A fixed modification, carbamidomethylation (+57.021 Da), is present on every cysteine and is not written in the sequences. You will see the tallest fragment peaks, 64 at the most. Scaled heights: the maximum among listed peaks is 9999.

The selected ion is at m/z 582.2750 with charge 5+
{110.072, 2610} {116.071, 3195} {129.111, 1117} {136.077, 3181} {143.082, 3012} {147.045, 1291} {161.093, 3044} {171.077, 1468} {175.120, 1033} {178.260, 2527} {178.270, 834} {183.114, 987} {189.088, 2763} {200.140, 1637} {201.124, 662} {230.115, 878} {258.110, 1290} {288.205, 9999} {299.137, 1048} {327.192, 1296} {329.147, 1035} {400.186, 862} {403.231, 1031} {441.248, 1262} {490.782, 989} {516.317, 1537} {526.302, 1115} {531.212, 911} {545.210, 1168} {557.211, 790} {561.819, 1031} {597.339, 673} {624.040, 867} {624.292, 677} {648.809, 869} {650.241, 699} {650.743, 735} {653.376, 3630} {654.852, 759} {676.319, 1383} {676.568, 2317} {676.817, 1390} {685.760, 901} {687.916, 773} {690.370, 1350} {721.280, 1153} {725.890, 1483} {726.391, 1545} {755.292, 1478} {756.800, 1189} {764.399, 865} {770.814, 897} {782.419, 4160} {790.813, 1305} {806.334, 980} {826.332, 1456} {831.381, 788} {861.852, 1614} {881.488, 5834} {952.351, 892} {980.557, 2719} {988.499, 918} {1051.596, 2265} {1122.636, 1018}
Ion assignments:
175.120 → y1
288.205 → y2
403.231 → y3
516.317 → y4
653.376 → y5
327.192 → y5²⁺
782.419 → y6
881.488 → y7
441.248 → y7²⁺
980.557 → y8
490.782 → y8²⁺
1051.596 → y9
526.302 → y9²⁺
1122.636 → y10
561.819 → y10²⁺
597.339 → y11²⁺
654.852 → y12²⁺
690.370 → y13²⁺
725.890 → y14²⁺
831.381 → y23³⁺
189.088 → b2
171.077 → b2-H2O
299.137 → b3-H2O
161.093 → a2
143.082 → internal-AA
230.115 → internal-TQ
258.110 → internal-AAD
329.147 → internal-AADA
110.072 → immonium H
136.077 → immonium Y
726.391 → y14²⁺ iso1
Best hit: STQVADGHDMDHYAADAAAVVEHLDLR
Match confidence: 0.99
Mods: none
Chemical formula: C122H187N37O44S
Explained intensity: 63%
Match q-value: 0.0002
Observed mass: 2906.339 Da

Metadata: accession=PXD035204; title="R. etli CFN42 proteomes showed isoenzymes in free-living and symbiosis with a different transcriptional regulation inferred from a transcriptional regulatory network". The sample was taken from Rhizobium etli CFN 42. Comparative proteomics of Rhizobium etli CFN42 grown free-living for 6 h in ammonium-succinate minimal medium versus bacteroids isolated from Phaseolus vulgaris nodules at 18 days post-inoculation. Protein profiles were used to identify condition-specific isoenzymes and to infer transcriptional regulatory networks for each state. Sample conditions: strain: CFN42; material: bacteroids from root nodules; setting: symbiosis with Phaseolus vulgaris; time: 18 days post-inoculation. Protease: trypsin. Which instrument and fragmentation? LTQ and HCD.